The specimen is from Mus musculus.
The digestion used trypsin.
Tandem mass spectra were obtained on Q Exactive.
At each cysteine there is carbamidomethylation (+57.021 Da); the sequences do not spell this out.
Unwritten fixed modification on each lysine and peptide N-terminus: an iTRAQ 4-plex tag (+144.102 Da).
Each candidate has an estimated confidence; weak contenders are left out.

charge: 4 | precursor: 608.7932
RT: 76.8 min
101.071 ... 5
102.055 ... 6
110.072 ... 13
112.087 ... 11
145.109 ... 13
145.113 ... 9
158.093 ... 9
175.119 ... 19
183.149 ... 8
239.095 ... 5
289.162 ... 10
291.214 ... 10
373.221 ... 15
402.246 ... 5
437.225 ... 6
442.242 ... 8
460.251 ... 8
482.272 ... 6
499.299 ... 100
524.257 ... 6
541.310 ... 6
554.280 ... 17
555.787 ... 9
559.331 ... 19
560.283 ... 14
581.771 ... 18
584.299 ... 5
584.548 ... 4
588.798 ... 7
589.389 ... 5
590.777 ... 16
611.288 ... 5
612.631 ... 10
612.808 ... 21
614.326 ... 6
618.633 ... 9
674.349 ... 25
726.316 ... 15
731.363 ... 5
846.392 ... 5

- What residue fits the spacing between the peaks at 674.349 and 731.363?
  gap=57.014; residue=glycine (G); residue mass=57.021

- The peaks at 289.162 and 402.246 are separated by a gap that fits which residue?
  The match is leucine or isoleucine (L/I): gap 113.084, residue mass 113.084.

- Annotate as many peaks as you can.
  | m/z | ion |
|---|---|
| 101.071 | imm Q |
| 112.087 | imm R-NH3 |
| 145.109 | cleaved tag |
| 158.093 | y1-NH3 |
| 175.119 | y1 |
| 289.162 | y3 |
| 373.221 | b2 |
| 402.246 | y4 |
| 442.242 | b3-H2O |
| 460.251 | b3 |
| 482.272 | y5-NH3 |
| 499.299 | y5 |
| 541.310 | b4-H2O |
| 555.787 | b10-H3PO4++ |
| 584.299 | precursor-H3PO4++++ |
| 584.548 | precursor-H3PO4++++ isotope |
| 611.288 | internal PGRQGD |
| 612.808 | y12++ |
| 614.326 | y6 |
| 674.349 | b5 |
| 731.363 | b6 |

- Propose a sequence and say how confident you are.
  1. LDSVDGPGRS(ph)PGRQGDDPIGGR [secure]

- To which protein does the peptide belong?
  Tensin-3 (Tns3, Q5SSZ5), residues 743 to 764.